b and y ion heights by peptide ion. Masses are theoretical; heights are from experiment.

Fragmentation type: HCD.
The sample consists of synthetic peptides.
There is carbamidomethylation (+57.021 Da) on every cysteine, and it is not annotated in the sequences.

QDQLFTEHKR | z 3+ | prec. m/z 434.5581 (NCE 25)
409.219  100.0% <y6^2>
465.761  48.0% <y7^2>
335.685  46.0% <y5^2>
587.304  23.0% <y9^2>
670.363  23.0% <y5>
175.119  18.0% <y1>
440.273  17.0% <y3>
569.315  15.0% <y4>
244.093  14.0% <b2>
529.791  13.0% <y8^2>
220.640  10.0% <y3^2>
817.432  10.0% <y6>
303.214  9.0% <y2>
285.161  3.0% <y4^2>
372.151  2.0% <b3>
485.235  2.0% <b4>

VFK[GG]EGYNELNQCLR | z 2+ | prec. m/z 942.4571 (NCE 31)
1266.590  100.0% <y10>
1395.632  77.0% <y11>
1046.505  53.0% <y8>
489.282  50.0% <b3>
690.335  46.0% <y5>
803.419  36.0% <y6>
819.389  34.0% <y12^2>
932.462  28.0% <y7>
1209.568  23.0% <y9>
448.234  22.0% <y3>
576.292  22.0% <y4>
175.119  20.0% <y1>
892.923  12.0% <y13^2>
288.203  10.0% <y2>
618.325  10.0% <b4>
1637.770  7.0% <y12>
247.144  6.0% <b2>
838.409  5.0% <b6>
1081.495  4.0% <b8>
675.346  3.0% <b5>
952.452  3.0% <b7>
1194.579  3.0% <b9>

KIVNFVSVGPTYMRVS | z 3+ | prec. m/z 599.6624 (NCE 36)
655.323  100.0% <y5>
756.371  85.6% <y6>
853.424  83.5% <y7>
427.215  78.3% <y7^2>
910.445  76.3% <y8>
602.366  69.0% <b5>
492.260  64.9% <y4>
788.466  50.5% <b7>
106.050  24.7% <y1>
701.434  24.7% <b6>
394.737  21.6% <b7^2>
455.298  15.5% <b4>
1096.546  15.5% <y10>
341.255  14.4% <b3>
455.726  10.3% <y8^2>
944.556  10.3% <b9>
328.165  9.3% <y5^2>
887.535  9.3% <b8>
242.186  8.2% <b2>
1009.514  8.2% <y9>
351.221  7.2% <b6^2>
361.219  7.2% <y3>
205.118  4.1% <y2>
301.687  2.1% <b5^2>

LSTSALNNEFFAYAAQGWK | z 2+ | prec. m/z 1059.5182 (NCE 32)
894.447  100.0% <y8>
1041.515  100.0% <y9>
660.346  91.0% <y6>
1188.584  86.0% <y10>
823.410  82.0% <y7>
589.309  76.0% <y5>
390.214  64.0% <y3>
1545.712  48.0% <y13>
518.272  42.0% <y4>
1431.669  41.0% <y12>
1317.626  37.0% <y11>
460.240  34.0% <b5>
147.113  19.0% <y1>
201.123  19.0% <b2>
333.192  19.0% <y2>
1658.796  16.0% <y14>
573.324  12.0% <b6>
687.367  8.0% <b7>
930.453  6.0% <b9>
801.410  4.0% <b8>
1077.521  4.0% <b10>

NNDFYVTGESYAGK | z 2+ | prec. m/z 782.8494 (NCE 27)
812.378  100.0% <y8>
911.447  85.0% <y9>
1074.510  79.0% <y10>
344.120  73.0% <b3>
229.093  48.0% <b2>
711.331  45.0% <y7>
1221.579  35.0% <y11>
491.188  27.0% <b4>
1336.606  26.0% <y12>
525.267  18.0% <y5>
275.171  15.0% <y3>
204.134  12.0% <y2>
438.235  10.0% <y4>
753.320  5.0% <b6>
147.113  3.0% <y1>
854.368  2.0% <b7>

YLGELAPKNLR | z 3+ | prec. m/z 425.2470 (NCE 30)
627.394  100.0% <y5>
499.293  60.0% <y9^2>
314.200  34.0% <y5^2>
698.431  32.0% <y6>
555.835  26.0% <y10^2>
406.261  18.0% <y7^2>
349.719  16.0% <y6^2>
811.515  13.0% <y7>
175.119  11.0% <y1>
402.246  7.0% <y3>
530.341  7.0% <y4>
470.782  6.0% <y8^2>
277.155  5.0% <b2>
288.203  3.0% <y2>
997.579  3.0% <y9>
940.557  1.0% <y8>

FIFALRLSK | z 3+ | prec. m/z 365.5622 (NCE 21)
417.763  100.0% <y7^2>
474.305  18.0% <y8^2>
687.451  9.0% <y6>
616.414  8.0% <y5>
261.160  7.0% <b2>
344.229  6.0% <y6^2>
147.113  2.0% <y1>
834.520  2.0% <y7>
503.330  1.0% <y4>

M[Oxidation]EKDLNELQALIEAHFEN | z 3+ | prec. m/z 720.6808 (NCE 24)
594.782  100.0% <b10^2>
559.263  60.0% <b9^2>
859.394  56.0% <y7>
1014.491  41.0% <b17^2>
746.310  39.0% <y6>
651.324  36.0% <b11^2>
133.061  32.0% <y1>
438.692  30.0% <b7^2>
972.479  30.0% <y8>
1043.516  29.0% <y9>
495.234  23.0% <b8^2>
876.377  23.0% <b7>
617.268  18.0% <y5>
989.461  16.0% <b8>
1171.574  12.0% <y10>
546.231  11.0% <y4>
707.866  10.0% <b12^2>
486.743  9.0% <y8^2>
430.201  7.0% <y7^2>
522.261  6.0% <y9^2>
1188.557  6.0% <b10>
949.969  5.0% <b16^2>
409.172  4.0% <y3>
633.291  3.0% <b5>
1117.519  3.0% <b9>
262.103  2.0% <y2>
277.085  2.0% <b2>
374.171  2.0% <b6^2>
707.354  2.0% <y12^2>
1301.641  2.0% <b11>
807.906  1.0% <b14^2>